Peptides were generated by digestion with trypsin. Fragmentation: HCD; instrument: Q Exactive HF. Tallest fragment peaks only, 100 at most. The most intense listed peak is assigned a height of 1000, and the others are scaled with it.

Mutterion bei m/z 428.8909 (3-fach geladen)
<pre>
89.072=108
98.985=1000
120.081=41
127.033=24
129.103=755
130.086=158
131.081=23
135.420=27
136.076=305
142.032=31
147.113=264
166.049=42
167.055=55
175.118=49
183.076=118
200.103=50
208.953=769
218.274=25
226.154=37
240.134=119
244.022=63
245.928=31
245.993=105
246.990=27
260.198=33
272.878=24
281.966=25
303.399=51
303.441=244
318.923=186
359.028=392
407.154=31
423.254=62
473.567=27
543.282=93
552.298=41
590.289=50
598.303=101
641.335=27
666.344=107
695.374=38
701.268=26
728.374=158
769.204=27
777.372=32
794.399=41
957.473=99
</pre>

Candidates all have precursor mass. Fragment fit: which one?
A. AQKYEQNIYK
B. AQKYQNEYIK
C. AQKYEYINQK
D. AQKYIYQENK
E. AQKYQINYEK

Answer: B
The counts of b and y ions that match are 6 for A, 9 for B, 5 for C, 6 for D and 6 for E.

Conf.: 99%
Assigned peaks: 147.11 -> y1, 260.20 -> y2, 423.25 -> y3, 552.30 -> y4, 666.34 -> y5, 794.40 -> y6, 957.47 -> y7, 543.28 -> y8(2+), 200.10 -> b2, 129.10 -> y1-H2O, 130.09 -> y1-NH3, 777.37 -> y6-NH3, 598.30 -> y9-H2O(2+), 183.08 -> b2-NH3, 407.15 -> internal NEY, 136.08 -> immonium Y